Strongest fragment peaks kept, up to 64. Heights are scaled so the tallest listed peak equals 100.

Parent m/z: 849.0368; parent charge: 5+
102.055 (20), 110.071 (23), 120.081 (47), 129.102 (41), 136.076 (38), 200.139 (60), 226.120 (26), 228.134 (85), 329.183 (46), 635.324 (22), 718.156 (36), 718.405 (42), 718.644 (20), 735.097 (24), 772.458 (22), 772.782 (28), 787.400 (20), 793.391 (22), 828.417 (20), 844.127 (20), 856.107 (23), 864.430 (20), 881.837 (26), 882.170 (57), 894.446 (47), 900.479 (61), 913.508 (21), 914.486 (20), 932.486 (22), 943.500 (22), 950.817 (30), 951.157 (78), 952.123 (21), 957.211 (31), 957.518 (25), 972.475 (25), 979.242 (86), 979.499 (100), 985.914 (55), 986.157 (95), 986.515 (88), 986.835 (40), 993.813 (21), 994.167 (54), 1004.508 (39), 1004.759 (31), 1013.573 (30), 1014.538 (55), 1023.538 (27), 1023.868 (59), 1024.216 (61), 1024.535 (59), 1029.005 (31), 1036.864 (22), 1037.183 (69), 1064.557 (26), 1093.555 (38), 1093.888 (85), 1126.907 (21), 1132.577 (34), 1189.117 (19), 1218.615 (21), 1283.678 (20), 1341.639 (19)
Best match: NLTPYGAFVGLEEGIDGMIHVSDMSWTRKINHPSEVLK, 90%
Chemical formula: C189H294N50O57S2 | Calculated monoisotopic mass: 4240.1085 Da | Backbone bonds with an ion: 11 of 37 | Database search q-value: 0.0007
Peaks accounted for: 102.055 immonium E | 110.071 immonium H | 120.081 immonium F | 129.102 y1-18 | 136.076 immonium Y | 200.139 a2 | 228.134 b2 | 329.183 b3 | 635.324 int(PYGAFV) | 864.430 b8 | 913.508 y15(2+) | 950.817 y25(3+) | 951.157 y25(3+) iso1 | 993.813 y26(3+) | 1014.538 y17(2+) | 1036.864 y27(3+) | 1093.555 y29(3+) | 1093.888 y29(3+) iso1 | 1132.577 y19(2+) | 1189.117 y20(2+)

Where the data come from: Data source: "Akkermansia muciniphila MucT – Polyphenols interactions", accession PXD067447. organism=Akkermansia muciniphila ATCC BAA-835. Recorded for this sample: strain: MucT (ATCC BAA-835); material: cells; medium: basal medium; treatment: vehicle control; time: 12 h. For digestion, trypsin was used. Data were collected with HCD fragmentation on Orbitrap Exploris 480.